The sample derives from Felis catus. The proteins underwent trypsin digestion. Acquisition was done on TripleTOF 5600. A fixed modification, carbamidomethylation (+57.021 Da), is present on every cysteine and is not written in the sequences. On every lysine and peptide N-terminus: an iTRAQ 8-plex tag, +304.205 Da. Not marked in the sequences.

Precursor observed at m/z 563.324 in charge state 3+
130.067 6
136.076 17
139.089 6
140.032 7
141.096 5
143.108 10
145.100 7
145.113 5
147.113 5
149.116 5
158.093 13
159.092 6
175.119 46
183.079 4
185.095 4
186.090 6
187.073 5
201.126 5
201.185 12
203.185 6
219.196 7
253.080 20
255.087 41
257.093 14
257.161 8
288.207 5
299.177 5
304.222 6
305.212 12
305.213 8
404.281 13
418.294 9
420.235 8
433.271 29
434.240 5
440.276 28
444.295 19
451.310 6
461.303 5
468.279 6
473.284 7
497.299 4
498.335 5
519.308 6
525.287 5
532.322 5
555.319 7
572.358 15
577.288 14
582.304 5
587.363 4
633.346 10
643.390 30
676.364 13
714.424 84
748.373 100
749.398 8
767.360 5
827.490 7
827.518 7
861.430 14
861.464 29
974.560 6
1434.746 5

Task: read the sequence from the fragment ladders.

From precursor m/z 563.324 and charge 3+, the neutral mass comes to 1686.950 Da.

y series, C-terminal end first, starting from the mass of water plus a proton (19.018):
y1 175.119: +156.101 = R
y 444.295: +269.176 = a mass that would fit L/I + R
y 572.358: +128.063 = Q
y 643.390: +71.032 = A
y 714.424: +71.034 = A
y 827.518: +113.094 = L/I
From the final y ion to the whole peptide (MH+): 860.44 = an open gap

b ladder (N-terminus first), start = proton (1.007):
b1 433.271: +432.264 = Q with the terminal +304.21
b3 633.346: +200.075 = a mass that would fit A + E
b4 748.373: +115.027 = D
b5 861.464: +113.091 = L/I
b6 974.560: +113.096 = L/I

Together the steps give Q(200.075 Da)DLLAAQ(269.176 Da)R, with each open stretch written as its mass. I and L are not distinguished.

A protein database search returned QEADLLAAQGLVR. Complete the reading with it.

EA weighs 200.080, for the gap of 200.075.
GLV weighs 269.174, for the gap of 269.176.
Peptide mass: 1686.957 Da (calculated).

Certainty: very strong, 99%
Assignments: 175.119 -> y1+; 444.295 -> y4+; 572.358 -> y5+; 643.390 -> y6+; 714.424 -> y7+; 827.518 -> y8+; 433.271 -> b1+; 633.346 -> b3+; 748.373 -> b4+; 861.464 -> b5+; 974.560 -> b6+; 158.093 -> y1-NH3+; 257.161 -> y2-NH3+; 555.319 -> y5-NH3+; 519.308 -> y10-H2O++; 187.073 -> int(AD); 305.213 -> whole tag